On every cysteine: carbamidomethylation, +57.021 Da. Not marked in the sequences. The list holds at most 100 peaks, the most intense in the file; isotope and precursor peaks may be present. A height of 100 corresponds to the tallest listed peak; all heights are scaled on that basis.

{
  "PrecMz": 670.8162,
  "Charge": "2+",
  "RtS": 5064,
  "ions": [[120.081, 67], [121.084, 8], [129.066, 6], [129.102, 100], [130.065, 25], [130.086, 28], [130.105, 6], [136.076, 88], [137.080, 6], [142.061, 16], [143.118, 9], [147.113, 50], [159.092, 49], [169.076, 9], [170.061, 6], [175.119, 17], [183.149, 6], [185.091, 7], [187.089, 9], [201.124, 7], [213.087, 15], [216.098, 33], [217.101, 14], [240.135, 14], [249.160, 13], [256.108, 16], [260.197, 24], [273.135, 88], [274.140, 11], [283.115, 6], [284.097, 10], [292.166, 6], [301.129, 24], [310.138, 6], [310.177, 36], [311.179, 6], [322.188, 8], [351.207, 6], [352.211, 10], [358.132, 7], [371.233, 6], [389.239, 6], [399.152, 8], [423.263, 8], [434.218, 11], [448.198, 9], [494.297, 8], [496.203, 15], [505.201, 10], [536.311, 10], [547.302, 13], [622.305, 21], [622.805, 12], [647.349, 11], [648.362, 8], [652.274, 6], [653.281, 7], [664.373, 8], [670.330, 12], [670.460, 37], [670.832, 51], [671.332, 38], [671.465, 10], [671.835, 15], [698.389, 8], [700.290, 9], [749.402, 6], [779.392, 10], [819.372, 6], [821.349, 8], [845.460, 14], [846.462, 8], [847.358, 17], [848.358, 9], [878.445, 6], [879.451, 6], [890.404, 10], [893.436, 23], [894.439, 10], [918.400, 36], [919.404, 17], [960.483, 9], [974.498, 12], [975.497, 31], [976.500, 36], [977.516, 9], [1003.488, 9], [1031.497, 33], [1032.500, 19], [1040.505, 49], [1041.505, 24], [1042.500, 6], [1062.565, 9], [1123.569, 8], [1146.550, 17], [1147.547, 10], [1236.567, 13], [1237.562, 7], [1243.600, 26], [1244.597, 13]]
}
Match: NWFNDQFEKL
Est. probability: 95%
Modifications: none; Theoretical neutral mass: 1339.6197 Da; Precursor error: -1.4 ppm; Share of listed intensity explained: 26%; Backbone bonds with an ion: 7 of 9; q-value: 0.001; Protein: Apolipoprotein C-I (apoc1, A0A8P4K6A5); Species: Dicentrarchus labrax; Neutral mass: 1339.618 Da; Stretches of unproven order: N1-W2, K9-L10
Assigned peaks: 120.081 [F immonium], 121.084 [F immonium 13C], 159.092 [W immonium], 260.197 [y2+], 273.135 [a2+], 274.140 [a2+ 13C], 283.115 [b2-H2O+], 301.129 [b2+], 371.233 [y3-H2O+], 389.239 [y3+], 448.198 [b3+], 505.201 [internal-FNDQ], 536.311 [y4+], 664.373 [y5+], 779.392 [y6+], 893.436 [y7+], 894.439 [y7+ 13C], 1040.505 [y8+], 1041.505 [y8+ 13C], 1042.500 [y8+ 13C2]

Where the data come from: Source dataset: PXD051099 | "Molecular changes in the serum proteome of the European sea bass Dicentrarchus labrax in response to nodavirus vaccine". The sample analysed here came from Dicentrarchus labrax. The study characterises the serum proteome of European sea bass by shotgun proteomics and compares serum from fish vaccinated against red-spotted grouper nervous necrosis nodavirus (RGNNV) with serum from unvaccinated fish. Recorded for this sample: material: blood serum. The proteins were cleaved with trypsin. The instrument used was Orbitrap Exploris 480.